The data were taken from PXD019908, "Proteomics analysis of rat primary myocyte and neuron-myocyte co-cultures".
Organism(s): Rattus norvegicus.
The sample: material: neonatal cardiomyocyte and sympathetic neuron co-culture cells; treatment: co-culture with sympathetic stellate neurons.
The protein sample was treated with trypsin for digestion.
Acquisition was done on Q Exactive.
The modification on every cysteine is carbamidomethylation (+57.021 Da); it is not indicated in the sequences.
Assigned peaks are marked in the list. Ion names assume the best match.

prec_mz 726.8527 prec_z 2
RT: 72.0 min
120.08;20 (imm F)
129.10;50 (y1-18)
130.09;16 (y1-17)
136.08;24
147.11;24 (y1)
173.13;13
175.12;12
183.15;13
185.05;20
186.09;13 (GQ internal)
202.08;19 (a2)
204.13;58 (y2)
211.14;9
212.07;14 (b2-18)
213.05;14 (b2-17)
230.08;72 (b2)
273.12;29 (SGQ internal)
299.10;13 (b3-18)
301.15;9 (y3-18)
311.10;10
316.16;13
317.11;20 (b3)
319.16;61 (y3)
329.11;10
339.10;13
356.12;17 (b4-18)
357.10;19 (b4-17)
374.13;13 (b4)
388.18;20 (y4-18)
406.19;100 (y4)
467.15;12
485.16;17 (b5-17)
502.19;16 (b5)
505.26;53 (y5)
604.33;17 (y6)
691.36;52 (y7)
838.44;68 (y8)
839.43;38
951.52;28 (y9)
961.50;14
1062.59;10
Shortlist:
1. DNSGQIFSVVSN[Deamidated]GK, 99%
Modifications: deamidation on N12
Share of listed intensity explained: 80%
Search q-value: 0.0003
Precursor neutral mass: 1451.691 Da